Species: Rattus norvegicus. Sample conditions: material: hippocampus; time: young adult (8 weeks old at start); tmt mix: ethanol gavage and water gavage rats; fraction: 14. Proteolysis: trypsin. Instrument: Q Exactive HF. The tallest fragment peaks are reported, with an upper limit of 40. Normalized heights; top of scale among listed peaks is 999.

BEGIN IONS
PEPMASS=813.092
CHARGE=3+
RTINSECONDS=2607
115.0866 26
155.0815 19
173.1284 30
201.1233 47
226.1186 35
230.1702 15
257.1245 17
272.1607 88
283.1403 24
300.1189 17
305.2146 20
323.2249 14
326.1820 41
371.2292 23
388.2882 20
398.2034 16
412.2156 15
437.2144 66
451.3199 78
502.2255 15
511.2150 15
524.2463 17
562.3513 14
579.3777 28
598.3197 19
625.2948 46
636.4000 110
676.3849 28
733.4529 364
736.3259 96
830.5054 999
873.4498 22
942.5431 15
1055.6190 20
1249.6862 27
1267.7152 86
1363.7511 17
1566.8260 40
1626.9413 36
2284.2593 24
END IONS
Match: SLAVSSAQQPDSPGGPQPPGQK(+304.21)
Match confidence: good
Modifications: a TMTpro tag on K22
Chemical formula: C98[13C]7H170N28[15N]2O36
Calculated mass: 2436.2570 Da
Intensity explained: 78%
Bonds covered: 9 of 21
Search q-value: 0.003
Protein match: Intracellular hyaluronan-binding protein 4 (Habp4, A1L1K8)
Location: 97-118
Precursor neutral mass: 2436.254 Da
Stretches of unproven order: S1-L2, S5-G15, P16-Q17
Fragment annotation: y1+ 451.32, y2+ 579.38, y3+ 636.40, y4+ 733.45, y5+ 830.51, y7+ 1055.62, b2+ 201.12, b3+ 272.16, b4+ 371.23, y2-NH3+ 562.35, y10-NH3+ 1249.69, b7-H2O+ 598.32, a2+ 173.13, int. PG 155.08, int. QP 226.12, int. QQ 257.12, int. GPQ 283.14, int. PDS 300.12, int. PGGPQ 437.21, int. PDSPGG 511.22, cleaved tag 305.21